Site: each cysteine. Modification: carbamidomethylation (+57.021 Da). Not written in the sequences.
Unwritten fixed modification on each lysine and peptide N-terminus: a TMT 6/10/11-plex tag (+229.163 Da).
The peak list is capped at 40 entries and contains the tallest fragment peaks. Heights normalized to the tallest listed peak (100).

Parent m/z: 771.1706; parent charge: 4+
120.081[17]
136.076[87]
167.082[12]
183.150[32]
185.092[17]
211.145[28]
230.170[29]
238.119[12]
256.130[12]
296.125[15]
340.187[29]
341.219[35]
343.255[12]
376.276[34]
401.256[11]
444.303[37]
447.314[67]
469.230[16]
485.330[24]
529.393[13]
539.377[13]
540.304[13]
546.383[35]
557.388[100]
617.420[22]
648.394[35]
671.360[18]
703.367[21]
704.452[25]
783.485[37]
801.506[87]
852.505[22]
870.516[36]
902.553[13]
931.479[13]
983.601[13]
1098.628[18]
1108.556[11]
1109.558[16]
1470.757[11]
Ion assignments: b3 at 557.39, y6 at 801.51, y2 at 447.31, b5 at 783.49, b2 at 444.30, b6 at 870.52, y3 at 546.38, y1 at 376.28, int IP-CO at 183.15, cleaved tag at 230.17, int IPE at 340.19, int IP at 211.15, y5 at 704.45, y4 at 617.42, b6-H2O at 852.51, b8 at 1098.63, int PS at 185.09, int EELP at 469.23, a3 at 529.39, y7 at 902.55, b3-H2O at 539.38, b7 at 983.60, b1 at 343.26, int PSA at 256.13, int PSA-H2O at 238.12, int PS-H2O at 167.08, b11 at 1470.76, y6++ at 401.26
Best hit: ITIPESIDNEELPLEEQTPSAVAK, confident
Modifications: only the fixed ones | Molecular formula: C130[13C]8H227N29[15N]2O47 | Observed mass: 3080.653 Da

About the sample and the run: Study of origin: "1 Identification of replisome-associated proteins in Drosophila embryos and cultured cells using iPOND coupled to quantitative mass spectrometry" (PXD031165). The biological source of the sample is Drosophila melanogaster. Sample conditions: extract: iPOND streptavidin pull-down of EdU-labelled nascent chromatin; multiplexed conditions: EdU pulse and thymidine chase replicates. The peptides result from digestion with trypsin. The experiment used HCD for fragmentation.